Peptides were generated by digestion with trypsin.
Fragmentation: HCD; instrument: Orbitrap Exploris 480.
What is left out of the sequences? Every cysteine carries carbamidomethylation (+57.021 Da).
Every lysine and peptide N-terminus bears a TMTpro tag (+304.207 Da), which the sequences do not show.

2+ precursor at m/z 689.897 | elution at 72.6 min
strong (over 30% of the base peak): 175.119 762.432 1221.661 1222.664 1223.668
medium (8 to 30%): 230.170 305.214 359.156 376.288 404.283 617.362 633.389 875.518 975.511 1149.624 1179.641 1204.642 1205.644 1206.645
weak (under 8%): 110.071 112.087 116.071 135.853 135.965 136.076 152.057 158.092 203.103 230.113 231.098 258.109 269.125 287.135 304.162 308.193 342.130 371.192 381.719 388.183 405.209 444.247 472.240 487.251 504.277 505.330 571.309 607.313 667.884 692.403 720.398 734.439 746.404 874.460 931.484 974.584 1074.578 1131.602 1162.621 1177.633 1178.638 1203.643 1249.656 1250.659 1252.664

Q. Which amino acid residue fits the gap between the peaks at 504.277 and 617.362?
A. The distance between the peaks is 113.085, which fits the residue mass of leucine or isoleucine (L/I), 113.084.

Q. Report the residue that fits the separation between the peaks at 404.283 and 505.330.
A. It works out to 101.047, which fits threonine (T) (residue mass 101.048).

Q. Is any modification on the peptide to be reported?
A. No, there is none to report.

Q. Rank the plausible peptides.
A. VTQEIVTER
Estimated confidence: 99%

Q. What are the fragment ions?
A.
- y1, 175.119
- y2, 304.162
- y3, 405.209
- y4, 504.277
- y5, 617.362
- y6, 746.404
- y7, 874.460
- y8, 975.511
- b1, 404.283
- b2, 505.330
- b3, 633.389
- b4, 762.432
- b5, 875.518
- b6, 974.584
- y1-17, 158.092
- y2-17, 287.135
- y3-17, 388.183
- y4-17, 487.251
- a1, 376.288
- a4, 734.439
- int TQE, 359.156
- int QEI, 371.192
- int TQEI, 472.240
- Imm-R-17, 112.087
- whole tag, 305.214

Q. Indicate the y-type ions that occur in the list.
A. y1, y2, y3, y4, y5, y6, y7 and y8.